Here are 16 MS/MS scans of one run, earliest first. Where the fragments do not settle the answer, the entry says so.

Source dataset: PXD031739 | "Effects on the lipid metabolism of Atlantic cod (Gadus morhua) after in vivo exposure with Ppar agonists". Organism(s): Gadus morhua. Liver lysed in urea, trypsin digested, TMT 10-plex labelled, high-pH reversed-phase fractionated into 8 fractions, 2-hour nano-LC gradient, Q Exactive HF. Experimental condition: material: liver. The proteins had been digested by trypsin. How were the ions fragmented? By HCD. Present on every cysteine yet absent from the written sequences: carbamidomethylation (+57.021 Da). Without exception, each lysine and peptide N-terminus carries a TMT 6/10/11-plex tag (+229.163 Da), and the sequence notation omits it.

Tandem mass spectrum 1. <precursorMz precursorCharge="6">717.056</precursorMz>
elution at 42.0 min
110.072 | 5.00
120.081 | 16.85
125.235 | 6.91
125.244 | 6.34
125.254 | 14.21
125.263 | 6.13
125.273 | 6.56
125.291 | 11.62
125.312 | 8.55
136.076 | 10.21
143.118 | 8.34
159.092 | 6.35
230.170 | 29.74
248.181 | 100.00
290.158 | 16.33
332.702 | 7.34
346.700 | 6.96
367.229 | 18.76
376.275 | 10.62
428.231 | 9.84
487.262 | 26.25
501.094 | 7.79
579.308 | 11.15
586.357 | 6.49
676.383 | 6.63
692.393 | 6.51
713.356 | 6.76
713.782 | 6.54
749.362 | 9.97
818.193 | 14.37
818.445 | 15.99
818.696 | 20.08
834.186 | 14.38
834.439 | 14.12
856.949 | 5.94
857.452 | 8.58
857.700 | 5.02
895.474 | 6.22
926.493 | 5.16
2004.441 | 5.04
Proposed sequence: HPDIYAVPMKPPKPN(+0.98)ANRPQPIGSSSNPEPQSR picked at isotope +2 (prob. 0.20); or HPDIYAVPMKPPKPNAN(+0.98)RPQPIGSSSNPEPQSR picked at isotope +2 (prob. 0.20); or HPDIYAVPMKPPKPNANRPQPIGSSSN(+0.98)PEPQSR picked at isotope +2 (prob. 0.10); or HPDIYAVPMKPPKPNANRPQPIGSSSNPEPQSR picked at isotope +3 (prob. 0.05)
A deamidated peptide is hard to tell from a heavier isotope of the unmodified one.
Fragment assignments for the leading candidate:
* 110.072 = Imm-H
* 136.076 = Imm-Y
* 230.170 = intact tag
* 290.158 = b3++
* 346.700 = b4++
* 367.229 = b1
* 428.231 = b5++
* 487.262 = y4
* 579.308 = b3
* 586.357 = PMK internal
* 692.393 = b4
* 713.356 = y6
* 926.493 = b6

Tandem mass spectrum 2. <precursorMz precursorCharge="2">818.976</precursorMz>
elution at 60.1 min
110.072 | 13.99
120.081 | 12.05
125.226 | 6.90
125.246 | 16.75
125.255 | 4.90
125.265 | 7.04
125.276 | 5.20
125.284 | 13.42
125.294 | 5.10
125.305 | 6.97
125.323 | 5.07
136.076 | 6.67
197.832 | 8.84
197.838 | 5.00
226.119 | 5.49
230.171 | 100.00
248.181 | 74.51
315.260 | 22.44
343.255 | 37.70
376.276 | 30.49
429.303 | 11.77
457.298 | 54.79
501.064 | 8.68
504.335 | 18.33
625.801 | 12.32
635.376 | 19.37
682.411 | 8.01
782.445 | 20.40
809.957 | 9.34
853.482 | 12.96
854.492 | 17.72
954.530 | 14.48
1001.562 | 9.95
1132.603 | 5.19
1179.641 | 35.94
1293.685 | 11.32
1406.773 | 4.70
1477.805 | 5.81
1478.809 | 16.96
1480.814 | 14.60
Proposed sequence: LNPQTAFMQK picked at isotope +1 (prob. 0.90)
Fragment assignments:
* 120.081 = Imm-F
* 226.119 = PQ internal
* 230.171 = intact tag
* 315.260 = a1
* 343.255 = b1
* 376.276 = y1
* 429.303 = a2
* 457.298 = b2
* 504.335 = y2
* 635.376 = y3
* 682.411 = b4
* 782.445 = y4
* 809.957 = parent-NH3++
* 853.482 = y5
* 854.492 = b6
* 954.530 = y6
* 1001.562 = b7
* 1132.603 = b8
* 1179.641 = y8
* 1293.685 = y9

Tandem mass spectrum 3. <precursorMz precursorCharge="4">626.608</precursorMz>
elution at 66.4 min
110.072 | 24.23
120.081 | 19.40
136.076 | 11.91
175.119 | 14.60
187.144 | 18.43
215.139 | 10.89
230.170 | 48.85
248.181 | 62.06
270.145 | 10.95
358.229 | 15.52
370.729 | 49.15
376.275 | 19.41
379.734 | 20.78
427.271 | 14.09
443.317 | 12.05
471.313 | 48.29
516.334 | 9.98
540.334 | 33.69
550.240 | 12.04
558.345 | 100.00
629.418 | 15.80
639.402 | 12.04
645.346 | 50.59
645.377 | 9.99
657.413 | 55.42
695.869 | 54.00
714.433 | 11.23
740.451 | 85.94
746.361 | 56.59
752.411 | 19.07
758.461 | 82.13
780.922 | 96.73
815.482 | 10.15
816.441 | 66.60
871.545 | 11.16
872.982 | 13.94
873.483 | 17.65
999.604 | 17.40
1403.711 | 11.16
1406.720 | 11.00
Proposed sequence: AGISVTLAGLTGKEPVQCSR picked at isotope +1 (prob. 0.99)
Fragment assignments:
* 175.119 = y1
* 187.144 = TL-CO internal
* 215.139 = TL internal
* 230.170 = intact tag
* 358.229 = b2
* 443.317 = a3
* 471.313 = b3
* 516.334 = TGK internal
* 540.334 = b4-H2O
* 550.240 = y4
* 558.345 = b4
* 629.418 = a5
* 639.402 = b5-H2O
* 645.346 = y9++
* 645.377 = TGKE internal
* 657.413 = b5
* 695.869 = y10++
* 740.451 = b6-H2O
* 746.361 = y6
* 752.411 = y11++
* 758.461 = b6
* 780.922 = y12++
* 816.441 = y13++
* 871.545 = b7
* 872.982 = y14++
* 873.483 = y14++ iso1
* 999.604 = b9

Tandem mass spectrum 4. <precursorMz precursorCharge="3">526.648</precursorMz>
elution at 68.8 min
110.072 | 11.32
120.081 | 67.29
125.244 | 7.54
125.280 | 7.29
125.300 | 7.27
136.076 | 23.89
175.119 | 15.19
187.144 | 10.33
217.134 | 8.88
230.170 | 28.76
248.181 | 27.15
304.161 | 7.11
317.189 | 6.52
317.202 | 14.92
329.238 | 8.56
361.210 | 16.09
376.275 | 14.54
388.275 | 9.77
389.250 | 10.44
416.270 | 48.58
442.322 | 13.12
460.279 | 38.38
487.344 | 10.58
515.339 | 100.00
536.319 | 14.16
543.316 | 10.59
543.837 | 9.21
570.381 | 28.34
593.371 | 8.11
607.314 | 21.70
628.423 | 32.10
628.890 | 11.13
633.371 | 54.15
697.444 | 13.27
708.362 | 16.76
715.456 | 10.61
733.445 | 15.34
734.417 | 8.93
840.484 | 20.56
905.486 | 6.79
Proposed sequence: SVVLSQTPFTLR picked at isotope +1 (prob. 0.99)
Fragment assignments:
* 120.081 = Imm-F
* 175.119 = y1
* 230.170 = intact tag
* 317.189 = y5++
* 317.202 = b1
* 388.275 = a2
* 389.250 = y3
* 416.270 = b2
* 487.344 = a3
* 515.339 = b3
* 536.319 = y4
* 628.423 = b4
* 633.371 = y5
* 697.444 = b5-H2O
* 715.456 = b5
* 734.417 = y6

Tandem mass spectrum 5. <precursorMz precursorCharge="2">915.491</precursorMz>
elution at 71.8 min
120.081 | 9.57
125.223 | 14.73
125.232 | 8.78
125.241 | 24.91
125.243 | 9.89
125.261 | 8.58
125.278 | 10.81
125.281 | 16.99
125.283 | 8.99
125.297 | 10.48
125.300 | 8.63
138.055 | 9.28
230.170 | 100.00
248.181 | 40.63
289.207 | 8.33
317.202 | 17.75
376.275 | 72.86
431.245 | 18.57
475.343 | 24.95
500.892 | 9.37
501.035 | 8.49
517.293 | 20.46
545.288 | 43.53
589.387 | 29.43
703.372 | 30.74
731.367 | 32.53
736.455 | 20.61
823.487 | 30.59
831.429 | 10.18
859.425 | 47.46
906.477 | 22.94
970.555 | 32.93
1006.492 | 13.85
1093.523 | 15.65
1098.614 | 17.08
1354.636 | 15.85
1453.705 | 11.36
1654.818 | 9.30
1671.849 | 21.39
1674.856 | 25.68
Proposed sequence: SNNWQFSFNVK picked at isotope +1 (prob. 0.99)
Fragment assignments:
* 120.081 = Imm-F
* 230.170 = intact tag
* 289.207 = a1
* 317.202 = b1
* 376.275 = y1
* 431.245 = b2
* 475.343 = y2
* 517.293 = a3
* 545.288 = b3
* 589.387 = y3
* 703.372 = a4
* 731.367 = b4
* 736.455 = y4
* 823.487 = y5
* 831.429 = a5
* 859.425 = b5
* 906.477 = parent-NH3++
* 970.555 = y6
* 1006.492 = b6
* 1093.523 = b7
* 1098.614 = y7
* 1354.636 = b9
* 1453.705 = b10

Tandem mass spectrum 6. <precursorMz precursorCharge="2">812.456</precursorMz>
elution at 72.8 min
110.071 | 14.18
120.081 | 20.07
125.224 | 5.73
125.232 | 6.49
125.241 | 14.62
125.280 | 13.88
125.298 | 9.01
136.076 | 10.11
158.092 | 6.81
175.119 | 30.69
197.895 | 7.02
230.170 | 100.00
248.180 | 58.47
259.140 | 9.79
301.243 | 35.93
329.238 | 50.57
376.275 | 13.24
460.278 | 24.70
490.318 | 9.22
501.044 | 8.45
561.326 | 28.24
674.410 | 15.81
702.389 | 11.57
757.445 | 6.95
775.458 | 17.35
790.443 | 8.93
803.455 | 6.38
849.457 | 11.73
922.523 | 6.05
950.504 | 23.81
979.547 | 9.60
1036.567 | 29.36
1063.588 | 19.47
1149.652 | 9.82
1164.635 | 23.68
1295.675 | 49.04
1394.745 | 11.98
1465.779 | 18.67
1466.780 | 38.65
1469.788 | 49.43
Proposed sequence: VMTLTFGGIQATR (prob. 0.99)
Fragment assignments:
* 120.081 = Imm-F
* 158.092 = y1-NH3
* 175.119 = y1
* 230.170 = intact tag
* 259.140 = y2-NH3
* 301.243 = a1
* 329.238 = b1
* 460.278 = b2
* 561.326 = b3
* 674.410 = b4
* 702.389 = y7
* 757.445 = b5-H2O
* 775.458 = b5
* 803.455 = parent-H2O++
* 849.457 = y8
* 922.523 = b6
* 950.504 = y9
* 979.547 = b7
* 1036.567 = b8
* 1063.588 = y10
* 1149.652 = b9
* 1164.635 = y11
* 1295.675 = y12

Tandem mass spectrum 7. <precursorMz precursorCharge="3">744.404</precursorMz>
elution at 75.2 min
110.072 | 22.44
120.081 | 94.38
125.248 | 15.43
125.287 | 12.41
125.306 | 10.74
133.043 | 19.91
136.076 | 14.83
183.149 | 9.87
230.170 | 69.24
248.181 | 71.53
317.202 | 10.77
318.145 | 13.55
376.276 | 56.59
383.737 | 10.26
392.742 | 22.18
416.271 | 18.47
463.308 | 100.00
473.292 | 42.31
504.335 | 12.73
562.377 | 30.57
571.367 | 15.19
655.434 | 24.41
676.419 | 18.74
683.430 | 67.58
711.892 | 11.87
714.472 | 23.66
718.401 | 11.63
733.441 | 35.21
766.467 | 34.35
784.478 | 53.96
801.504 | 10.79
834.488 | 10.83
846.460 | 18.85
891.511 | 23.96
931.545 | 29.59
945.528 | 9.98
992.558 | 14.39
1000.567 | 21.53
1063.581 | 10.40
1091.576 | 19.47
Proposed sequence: SVGPITFCFTGTGNVSK picked at isotope +1 (prob. 0.99)
Fragment assignments:
* 120.081 = Imm-F
* 133.043 = Imm-C(cam)
* 230.170 = intact tag
* 317.202 = b1
* 376.276 = y1
* 416.271 = b2
* 463.308 = y2
* 473.292 = b3
* 562.377 = y3
* 655.434 = a5
* 676.419 = y4
* 683.430 = b5
* 733.441 = y5
* 766.467 = b6-H2O
* 784.478 = b6
* 834.488 = y6
* 891.511 = y7
* 931.545 = b7
* 992.558 = y8
* 1063.581 = a8
* 1091.576 = b8

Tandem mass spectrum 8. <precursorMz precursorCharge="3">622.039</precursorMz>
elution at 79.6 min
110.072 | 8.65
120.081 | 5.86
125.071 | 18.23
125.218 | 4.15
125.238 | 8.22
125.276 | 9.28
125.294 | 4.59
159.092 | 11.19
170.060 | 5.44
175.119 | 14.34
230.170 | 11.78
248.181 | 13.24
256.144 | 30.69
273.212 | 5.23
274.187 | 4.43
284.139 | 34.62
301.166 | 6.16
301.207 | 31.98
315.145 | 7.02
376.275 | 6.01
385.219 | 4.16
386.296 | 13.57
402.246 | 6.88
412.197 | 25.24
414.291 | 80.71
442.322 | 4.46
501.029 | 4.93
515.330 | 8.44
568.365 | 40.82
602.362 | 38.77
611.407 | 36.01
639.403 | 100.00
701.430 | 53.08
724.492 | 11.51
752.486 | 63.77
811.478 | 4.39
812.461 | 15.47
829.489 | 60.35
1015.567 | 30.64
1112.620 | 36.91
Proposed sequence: AIPGALPWQVSLQVR (prob. 0.99)
Fragment assignments:
* 159.092 = Imm-W
* 175.119 = y1
* 230.170 = intact tag
* 256.144 = PW-CO internal
* 273.212 = a1
* 274.187 = y2
* 284.139 = PW internal
* 301.207 = b1
* 315.145 = WQ internal
* 385.219 = y3-NH3
* 386.296 = a2
* 402.246 = y3
* 412.197 = PWQ internal
* 414.291 = b2
* 515.330 = y4
* 568.365 = b4
* 602.362 = y5
* 611.407 = a5
* 639.403 = b5
* 701.430 = y6
* 724.492 = a6
* 752.486 = b6
* 811.478 = y7-H2O
* 812.461 = y7-NH3
* 829.489 = y7
* 1015.567 = y8
* 1112.620 = y9

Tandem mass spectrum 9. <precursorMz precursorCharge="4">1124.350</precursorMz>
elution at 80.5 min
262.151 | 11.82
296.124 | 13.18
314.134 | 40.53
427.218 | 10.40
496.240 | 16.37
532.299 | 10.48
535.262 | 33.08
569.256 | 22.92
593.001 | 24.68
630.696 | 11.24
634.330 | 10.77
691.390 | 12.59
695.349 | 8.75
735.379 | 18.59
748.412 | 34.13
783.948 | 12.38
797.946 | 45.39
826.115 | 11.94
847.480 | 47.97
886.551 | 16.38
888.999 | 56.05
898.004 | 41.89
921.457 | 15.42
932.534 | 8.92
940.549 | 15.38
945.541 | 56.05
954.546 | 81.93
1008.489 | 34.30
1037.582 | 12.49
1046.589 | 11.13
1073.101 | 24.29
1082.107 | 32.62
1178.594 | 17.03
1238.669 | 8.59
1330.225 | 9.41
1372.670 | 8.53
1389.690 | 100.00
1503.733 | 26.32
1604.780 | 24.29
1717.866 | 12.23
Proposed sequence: NQGKPFNHNVVTLPSAPTDLSVLTNPNGLSWTVSWSR picked at isotope +2 (prob. 0.99)
Fragment assignments:
* 262.151 = y2
* 296.124 = PTD-H2O internal
* 314.134 = PTD internal
* 427.218 = PTDL internal
* 496.240 = y8-NH3++
* 532.299 = b10+++
* 535.262 = y4
* 569.256 = PSAPTD internal
* 634.330 = y5
* 691.390 = b8++
* 695.349 = y12++
* 735.379 = y6
* 748.412 = b9++
* 797.946 = b10++
* 826.115 = b19+++
* 847.480 = b11++
* 886.551 = b4
* 888.999 = b12-H2O++
* 898.004 = b12++
* 921.457 = y7
* 945.541 = b13-H2O++
* 954.546 = b13++
* 1008.489 = y8
* 1037.582 = b15-H2O++
* 1046.589 = b15++
* 1073.101 = b16-H2O++
* 1082.107 = b16++
* 1178.594 = y10
* 1238.669 = b19++
* 1330.225 = b21-NH3++
* 1372.670 = y12-NH3
* 1389.690 = y12
* 1503.733 = y13
* 1604.780 = y14
* 1717.866 = y15

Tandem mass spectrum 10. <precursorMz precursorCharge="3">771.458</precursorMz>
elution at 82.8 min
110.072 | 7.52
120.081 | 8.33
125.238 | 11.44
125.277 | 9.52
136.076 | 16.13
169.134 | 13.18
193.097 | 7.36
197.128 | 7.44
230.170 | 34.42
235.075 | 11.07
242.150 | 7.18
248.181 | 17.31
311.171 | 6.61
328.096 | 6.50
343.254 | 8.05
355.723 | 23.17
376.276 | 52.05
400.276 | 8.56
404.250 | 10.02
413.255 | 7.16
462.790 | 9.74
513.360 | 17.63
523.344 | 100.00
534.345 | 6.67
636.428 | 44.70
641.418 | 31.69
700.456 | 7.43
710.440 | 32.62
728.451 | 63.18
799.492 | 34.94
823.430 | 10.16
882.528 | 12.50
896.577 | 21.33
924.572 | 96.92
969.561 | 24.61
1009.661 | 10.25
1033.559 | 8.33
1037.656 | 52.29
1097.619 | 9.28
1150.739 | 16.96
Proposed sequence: LGLQSPVILQSM(+15.99)YIFK picked at isotope +1 (prob. 0.99)
Fragment assignments:
* 120.081 = Imm-F
* 136.076 = Imm-Y
* 169.134 = PV-CO internal
* 197.128 = PV internal
* 230.170 = intact tag
* 235.075 = SM(+15.99) internal
* 242.150 = LQ internal
* 343.254 = b1
* 376.276 = y1
* 400.276 = b2
* 513.360 = b3
* 523.344 = y2
* 636.428 = y3
* 641.418 = b4
* 700.456 = a5
* 710.440 = b5-H2O
* 728.451 = b5
* 799.492 = y4
* 882.528 = y5-CH4SO
* 896.577 = a7
* 924.572 = b7
* 969.561 = y6-CH4SO
* 1009.661 = a8
* 1033.559 = y6
* 1037.656 = b8
* 1097.619 = y7-CH4SO
* 1150.739 = b9

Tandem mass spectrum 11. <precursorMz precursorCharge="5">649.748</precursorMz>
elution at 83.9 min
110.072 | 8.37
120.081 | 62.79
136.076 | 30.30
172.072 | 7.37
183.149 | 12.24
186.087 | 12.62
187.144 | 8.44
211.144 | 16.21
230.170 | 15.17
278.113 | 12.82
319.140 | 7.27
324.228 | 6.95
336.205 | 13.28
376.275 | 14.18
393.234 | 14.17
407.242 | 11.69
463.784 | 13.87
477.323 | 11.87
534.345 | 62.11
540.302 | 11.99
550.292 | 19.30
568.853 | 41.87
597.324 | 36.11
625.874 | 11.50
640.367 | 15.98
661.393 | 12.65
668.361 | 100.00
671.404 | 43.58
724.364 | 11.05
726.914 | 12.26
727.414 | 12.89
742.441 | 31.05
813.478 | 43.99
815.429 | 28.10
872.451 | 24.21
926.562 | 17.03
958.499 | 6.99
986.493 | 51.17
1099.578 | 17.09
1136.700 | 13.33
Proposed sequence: YFGAFGNLYNAETIMANPLIAAHGTK picked at isotope +2 (prob. 0.98)
Fragment assignments:
* 110.072 = Imm-H
* 120.081 = Imm-F
* 136.076 = Imm-Y
* 172.072 = GN internal
* 183.149 = PL-CO internal
* 186.087 = NA internal
* 211.144 = PL internal
* 230.170 = intact tag
* 278.113 = YN internal
* 319.140 = FGN internal
* 324.228 = PLI internal
* 336.205 = y4++
* 376.275 = y1
* 393.234 = b1
* 407.242 = y6++
* 463.784 = y7++
* 477.323 = y2
* 534.345 = y3
* 540.302 = b2
* 568.853 = y9++
* 597.324 = b3
* 625.874 = y10++
* 640.367 = a4
* 661.393 = y11++
* 668.361 = b4
* 671.404 = y4
* 726.914 = y12++
* 727.414 = y12++ iso1
* 742.441 = y5
* 813.478 = y6
* 815.429 = b5
* 872.451 = b6
* 926.562 = y7
* 958.499 = a7
* 986.493 = b7
* 1099.578 = b8
* 1136.700 = y9

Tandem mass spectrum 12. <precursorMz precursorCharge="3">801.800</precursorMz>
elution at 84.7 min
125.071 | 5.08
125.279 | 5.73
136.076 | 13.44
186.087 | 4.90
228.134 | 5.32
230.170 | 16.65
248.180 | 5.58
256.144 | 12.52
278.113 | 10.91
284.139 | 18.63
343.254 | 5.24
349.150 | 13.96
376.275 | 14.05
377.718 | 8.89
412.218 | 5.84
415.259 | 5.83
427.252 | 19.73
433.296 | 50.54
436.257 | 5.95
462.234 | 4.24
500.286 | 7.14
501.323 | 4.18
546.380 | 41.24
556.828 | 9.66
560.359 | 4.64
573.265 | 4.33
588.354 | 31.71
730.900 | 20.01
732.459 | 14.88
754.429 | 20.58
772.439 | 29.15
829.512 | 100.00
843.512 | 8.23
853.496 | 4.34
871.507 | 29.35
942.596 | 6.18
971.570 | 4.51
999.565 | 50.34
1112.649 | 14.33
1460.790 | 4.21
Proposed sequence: LTGSPSVQIYNALPWLGK picked at isotope +1 (prob. 0.99)
Fragment assignments:
* 136.076 = Imm-Y
* 186.087 = NA internal
* 228.134 = VQ internal
* 230.170 = intact tag
* 256.144 = PW-CO internal
* 278.113 = YN internal
* 284.139 = PW internal
* 343.254 = b1
* 349.150 = YNA internal
* 376.275 = y1
* 412.218 = PSVQ internal
* 415.259 = y5++
* 433.296 = y2
* 462.234 = IYNA internal
* 501.323 = b3
* 546.380 = y3
* 560.359 = a4
* 588.354 = b4
* 732.459 = y4
* 754.429 = b6-H2O
* 772.439 = b6
* 829.512 = y5
* 843.512 = a7
* 853.496 = b7-H2O
* 871.507 = b7
* 942.596 = y6
* 971.570 = a8
* 999.565 = b8
* 1112.649 = b9
* 1460.790 = b12

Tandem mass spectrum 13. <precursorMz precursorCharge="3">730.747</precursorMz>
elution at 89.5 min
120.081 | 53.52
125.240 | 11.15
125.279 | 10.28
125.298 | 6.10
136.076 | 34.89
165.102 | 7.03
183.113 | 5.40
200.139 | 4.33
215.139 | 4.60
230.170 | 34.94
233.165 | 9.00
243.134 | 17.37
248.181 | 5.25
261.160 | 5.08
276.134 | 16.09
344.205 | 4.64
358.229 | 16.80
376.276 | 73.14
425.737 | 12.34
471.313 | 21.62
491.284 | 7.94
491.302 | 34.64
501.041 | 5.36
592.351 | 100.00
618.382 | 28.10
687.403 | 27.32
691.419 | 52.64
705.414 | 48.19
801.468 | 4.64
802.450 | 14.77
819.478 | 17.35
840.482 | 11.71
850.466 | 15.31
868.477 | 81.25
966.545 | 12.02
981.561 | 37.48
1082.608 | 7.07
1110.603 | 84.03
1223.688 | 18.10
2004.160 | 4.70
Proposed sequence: QLFSYLELFQVTDK picked at isotope +1 (prob. 0.99)
Fragment assignments:
* 120.081 = Imm-F
* 136.076 = Imm-Y
* 215.139 = LE-CO internal
* 230.170 = intact tag
* 233.165 = LF-CO internal
* 243.134 = LE internal
* 261.160 = LF internal
* 276.134 = FQ internal
* 358.229 = b1
* 376.276 = y1
* 471.313 = b2
* 491.302 = y2
* 592.351 = y3
* 618.382 = b3
* 687.403 = b4-H2O
* 691.419 = y4
* 705.414 = b4
* 801.468 = y5-H2O
* 802.450 = y5-NH3
* 819.478 = y5
* 840.482 = a5
* 850.466 = b5-H2O
* 868.477 = b5
* 966.545 = y6
* 981.561 = b6
* 1082.608 = a7
* 1110.603 = b7
* 1223.688 = b8

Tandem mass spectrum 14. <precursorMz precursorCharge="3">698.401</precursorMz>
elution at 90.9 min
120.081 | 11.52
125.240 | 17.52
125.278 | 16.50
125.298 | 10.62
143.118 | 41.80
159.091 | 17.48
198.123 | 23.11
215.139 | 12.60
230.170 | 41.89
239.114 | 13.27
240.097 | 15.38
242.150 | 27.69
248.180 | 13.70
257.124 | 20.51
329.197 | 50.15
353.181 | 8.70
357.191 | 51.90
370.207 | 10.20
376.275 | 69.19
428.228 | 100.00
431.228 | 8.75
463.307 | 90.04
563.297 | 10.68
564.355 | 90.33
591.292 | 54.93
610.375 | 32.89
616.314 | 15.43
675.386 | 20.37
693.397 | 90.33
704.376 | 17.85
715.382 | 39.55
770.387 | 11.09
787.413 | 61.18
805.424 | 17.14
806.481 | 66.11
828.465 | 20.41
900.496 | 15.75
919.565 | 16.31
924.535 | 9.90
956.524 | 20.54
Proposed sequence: EEQVIQLVN(+0.98)SIFSK (prob. 0.65); or EEQVIQLVNSIFSK picked at isotope +1 (prob. 0.20)
A deamidated peptide is hard to tell from a heavier isotope of the unmodified one.
Fragment assignments for the leading candidate:
* 120.081 = Imm-F
* 230.170 = intact tag
* 376.275 = y1
* 463.307 = y2
* 610.375 = y3
* 616.314 = b3
* 715.382 = b4
* 828.465 = b5
* 956.524 = b6

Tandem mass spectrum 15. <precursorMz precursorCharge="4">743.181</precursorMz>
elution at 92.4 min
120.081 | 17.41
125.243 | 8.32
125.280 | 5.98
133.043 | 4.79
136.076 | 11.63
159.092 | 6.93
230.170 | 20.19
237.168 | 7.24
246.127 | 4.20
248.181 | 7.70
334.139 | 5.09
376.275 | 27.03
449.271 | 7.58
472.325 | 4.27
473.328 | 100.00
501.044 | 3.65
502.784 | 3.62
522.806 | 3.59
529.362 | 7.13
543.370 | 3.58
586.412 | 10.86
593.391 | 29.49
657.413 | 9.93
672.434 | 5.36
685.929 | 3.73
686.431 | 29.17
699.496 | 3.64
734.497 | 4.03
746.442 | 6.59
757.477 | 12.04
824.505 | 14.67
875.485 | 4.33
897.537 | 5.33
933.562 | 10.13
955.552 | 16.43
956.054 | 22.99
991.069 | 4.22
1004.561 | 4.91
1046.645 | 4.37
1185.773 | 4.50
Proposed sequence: FKPLIQWLYFDALECLPK picked at isotope +1 (prob. 0.99)
Fragment assignments:
* 120.081 = Imm-F
* 133.043 = Imm-C(cam)
* 136.076 = Imm-Y
* 159.092 = Imm-W
* 230.170 = intact tag
* 237.168 = y2++
* 334.139 = FDA internal
* 376.275 = y1
* 473.328 = y2
* 529.362 = b5++
* 586.412 = y3
* 593.391 = b6++
* 686.431 = b7++
* 734.497 = b2
* 746.442 = y4
* 824.505 = b9++
* 875.485 = y5
* 955.552 = b11++
* 956.054 = b11++ iso1
* 991.069 = b12++
* 1185.773 = b6

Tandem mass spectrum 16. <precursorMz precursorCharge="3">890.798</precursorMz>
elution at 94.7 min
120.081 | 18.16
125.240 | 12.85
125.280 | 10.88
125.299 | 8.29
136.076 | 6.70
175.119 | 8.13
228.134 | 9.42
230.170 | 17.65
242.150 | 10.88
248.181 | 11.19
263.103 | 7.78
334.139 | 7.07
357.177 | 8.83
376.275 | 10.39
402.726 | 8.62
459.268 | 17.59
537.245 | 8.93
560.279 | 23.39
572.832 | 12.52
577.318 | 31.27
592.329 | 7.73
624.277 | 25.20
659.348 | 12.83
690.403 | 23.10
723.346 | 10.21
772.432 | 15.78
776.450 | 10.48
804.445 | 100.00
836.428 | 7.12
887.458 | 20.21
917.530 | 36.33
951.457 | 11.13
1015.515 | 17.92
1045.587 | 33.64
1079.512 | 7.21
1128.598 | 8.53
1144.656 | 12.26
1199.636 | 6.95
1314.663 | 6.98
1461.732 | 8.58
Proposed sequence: AFELNIQVFDALQDLVSSM(+15.99)QR picked at isotope +1 (prob. 0.99)
Fragment assignments:
* 120.081 = Imm-F
* 175.119 = y1
* 228.134 = LN internal
* 230.170 = intact tag
* 242.150 = IQ internal
* 263.103 = FD internal
* 334.139 = FDA internal
* 357.177 = ELN internal
* 537.245 = y4
* 560.279 = y5-CH4SO
* 577.318 = b3
* 624.277 = y5
* 659.348 = y6-CH4SO
* 690.403 = b4
* 723.346 = y6
* 772.432 = y7-CH4SO
* 776.450 = a5
* 804.445 = b5
* 836.428 = y7
* 887.458 = y8-CH4SO
* 917.530 = b6
* 951.457 = y8
* 1015.515 = y9-CH4SO
* 1045.587 = b7
* 1079.512 = y9
* 1128.598 = y10-CH4SO
* 1144.656 = b8
* 1199.636 = y11-CH4SO
* 1314.663 = y12-CH4SO
* 1461.732 = y13-CH4SO